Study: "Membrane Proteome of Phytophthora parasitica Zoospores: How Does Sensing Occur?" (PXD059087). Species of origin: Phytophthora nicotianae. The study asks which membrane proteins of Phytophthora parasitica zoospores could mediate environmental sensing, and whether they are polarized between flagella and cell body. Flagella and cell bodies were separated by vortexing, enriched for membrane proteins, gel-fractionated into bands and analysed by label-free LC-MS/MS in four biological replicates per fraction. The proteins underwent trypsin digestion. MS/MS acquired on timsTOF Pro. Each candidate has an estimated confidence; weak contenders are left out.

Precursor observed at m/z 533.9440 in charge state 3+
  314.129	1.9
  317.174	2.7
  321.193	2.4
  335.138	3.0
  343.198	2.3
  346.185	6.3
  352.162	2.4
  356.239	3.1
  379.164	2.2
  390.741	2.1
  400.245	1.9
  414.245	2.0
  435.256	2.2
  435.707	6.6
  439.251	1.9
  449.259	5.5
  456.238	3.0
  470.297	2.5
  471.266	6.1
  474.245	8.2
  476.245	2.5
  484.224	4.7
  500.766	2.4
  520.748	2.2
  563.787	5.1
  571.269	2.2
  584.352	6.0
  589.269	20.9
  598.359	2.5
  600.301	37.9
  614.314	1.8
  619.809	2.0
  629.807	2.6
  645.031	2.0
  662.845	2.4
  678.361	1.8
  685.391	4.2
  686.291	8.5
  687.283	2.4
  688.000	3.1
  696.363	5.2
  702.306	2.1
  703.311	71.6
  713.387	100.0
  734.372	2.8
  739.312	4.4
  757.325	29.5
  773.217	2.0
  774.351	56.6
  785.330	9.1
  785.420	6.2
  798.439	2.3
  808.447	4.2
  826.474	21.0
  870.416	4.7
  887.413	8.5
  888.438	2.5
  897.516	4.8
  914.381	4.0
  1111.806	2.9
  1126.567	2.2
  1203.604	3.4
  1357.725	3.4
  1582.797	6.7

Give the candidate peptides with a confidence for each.
DQKVEIIANDQGNR
Certainty: 99%
Competing matches: -

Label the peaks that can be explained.
y3 346.185, y4 474.245, y5 589.269, y6 703.311, y6²⁺ 352.162, y7 774.351, y9²⁺ 500.766, b4 471.266, b5 600.301, b6 713.387, b7 826.474, b8 897.516, b8²⁺ 449.259, b10 1126.567, b10²⁺ 563.787, y5-H2O 571.269, y6-NH3 686.291, y7-NH3 757.325, y7-NH3²⁺ 379.164, y8-NH3 870.416, y8-NH3²⁺ 435.707, b6-NH3 696.363, a6 685.391, int. KVEI 470.297

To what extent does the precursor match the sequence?
Error +5.6 ppm vs. calculated m/z 533.9410.